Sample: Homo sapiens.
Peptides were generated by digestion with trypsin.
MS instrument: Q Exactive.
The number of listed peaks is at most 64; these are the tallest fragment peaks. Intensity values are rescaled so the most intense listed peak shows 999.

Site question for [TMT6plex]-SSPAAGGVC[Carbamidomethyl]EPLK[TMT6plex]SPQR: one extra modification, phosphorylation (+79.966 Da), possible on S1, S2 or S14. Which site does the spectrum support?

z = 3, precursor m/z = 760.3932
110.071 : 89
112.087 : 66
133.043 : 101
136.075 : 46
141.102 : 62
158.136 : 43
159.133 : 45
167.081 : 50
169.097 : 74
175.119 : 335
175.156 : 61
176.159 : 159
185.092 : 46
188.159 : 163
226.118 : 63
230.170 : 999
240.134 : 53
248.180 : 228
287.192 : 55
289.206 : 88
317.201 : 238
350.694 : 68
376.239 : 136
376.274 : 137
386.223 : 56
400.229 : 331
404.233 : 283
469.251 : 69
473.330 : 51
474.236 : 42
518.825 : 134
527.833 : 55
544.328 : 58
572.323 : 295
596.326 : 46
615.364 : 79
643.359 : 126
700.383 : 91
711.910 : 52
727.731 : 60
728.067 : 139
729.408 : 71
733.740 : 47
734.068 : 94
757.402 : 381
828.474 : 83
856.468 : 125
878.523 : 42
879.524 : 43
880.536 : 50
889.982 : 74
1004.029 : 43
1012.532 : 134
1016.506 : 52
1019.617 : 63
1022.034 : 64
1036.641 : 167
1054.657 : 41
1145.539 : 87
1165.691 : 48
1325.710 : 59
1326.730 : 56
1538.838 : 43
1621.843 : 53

The evidence from b2 at 404.233, b4 at 572.323 and b7 at 757.402 fits S14 and not S2. When tested against b2 at 404.233, b4 at 572.323 and b7 at 757.402, the placement at S14 holds and the placement at S1 does not. Assigned site S14: [TMT6plex]-SSPAAGGVC[Carbamidomethyl]EPLK[TMT6plex]S[Phospho]PQR.

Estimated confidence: confident
Fragment assignments:
mz,ion
112.09,imm. R-NH3
133.04,imm. C(cam)
141.10,internal PA-CO
167.08,internal SP-H2O
169.10,internal PA
175.12,y1
185.09,internal SP
226.12,internal PQ
230.17,tag ion
240.13,internal PAA
289.21,a1
317.20,b1
376.24,a2
386.22,b2-H2O
400.23,y3
404.23,b2
469.25,y4-H3PO4
518.83,y7-H3PO4++
544.33,a4
572.32,b4
615.36,a5
643.36,b5
700.38,b6
727.73,prec-H3PO4+++
728.07,prec-H3PO4+++ M+1
729.41,a7
757.40,b7
828.47,a8
856.47,b8
1004.03,b16-H3PO4++
1016.51,b9
1036.64,y7-H3PO4
1145.54,b10
1165.69,y8-H3PO4
1325.71,y9-H3PO4
1538.84,y12-H3PO4